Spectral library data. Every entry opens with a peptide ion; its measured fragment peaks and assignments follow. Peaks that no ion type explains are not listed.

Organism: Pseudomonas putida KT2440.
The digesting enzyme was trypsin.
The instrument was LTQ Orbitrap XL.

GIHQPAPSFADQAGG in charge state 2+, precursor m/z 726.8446
101.071,269 "imm(Q)"|110.071,598 "imm(H)"
133.061,352 "y2"|200.103,339 "int. QA"
204.098,128 "y3"|244.092,589 "int. DQ"
308.171,329 "b3"|315.129,502 "y4-NH3"
332.158,178 "y4"|436.229,999 "b4"
503.755,58 "b10++"|518.221,410 "y6"
561.274,455 "b11++"|604.314,915 "b6"
935.465,59 "b9"|1006.497,650 "b10"
1121.523,354 "b11"
Posterior probability: 99%